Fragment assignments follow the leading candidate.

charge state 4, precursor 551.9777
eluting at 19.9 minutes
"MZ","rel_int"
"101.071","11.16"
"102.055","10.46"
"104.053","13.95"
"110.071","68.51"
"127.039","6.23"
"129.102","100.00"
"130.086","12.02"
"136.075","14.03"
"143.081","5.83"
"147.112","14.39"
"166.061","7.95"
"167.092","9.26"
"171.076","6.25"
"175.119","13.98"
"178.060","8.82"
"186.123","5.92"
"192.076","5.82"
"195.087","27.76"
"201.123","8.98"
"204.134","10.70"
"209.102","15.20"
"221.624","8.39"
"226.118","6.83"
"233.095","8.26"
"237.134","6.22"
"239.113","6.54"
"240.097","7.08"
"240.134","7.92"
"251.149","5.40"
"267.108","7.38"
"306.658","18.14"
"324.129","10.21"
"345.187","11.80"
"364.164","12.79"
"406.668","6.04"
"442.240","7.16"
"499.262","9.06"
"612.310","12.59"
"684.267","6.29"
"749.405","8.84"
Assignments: 147.112: y(1), 204.134: y(2), 364.164: y(3), 684.267: y(11)^2, 195.087: b(2), 324.129: b(3), 129.102: y(1)-H2O, 130.086: y(1)-NH3, 186.123: y(2)-H2O, 167.092: a(2), 102.055: immonium E, 110.071: immonium H
Suggested sequence: GHEVDGDKATC[Carbamidomethyl]HTC[Carbamidomethyl]C[Carbamidomethyl]IC[Carbamidomethyl]GK
Estimated confidence: probable
Modifications: carbamidomethylation on C11, carbamidomethylation on C14, carbamidomethylation on C15 and carbamidomethylation on C17 | Formula: C85H137N29O32S4 | Calculated monoisotopic mass: 2203.8867 Da | Precursor error: -2.3 ppm | Explained intensity: 53% | Cleavages seen: 6 of 18 | Protein's organism: Homo sapiens

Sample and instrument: The sample was prepared from Homo sapiens. Experimental condition: method: strong cation exchange fractionation; extract: strong cation exchange peptide fraction; fraction: SCX fraction X. Protein digestion was performed with trypsin. Acquired with HCD fragmentation.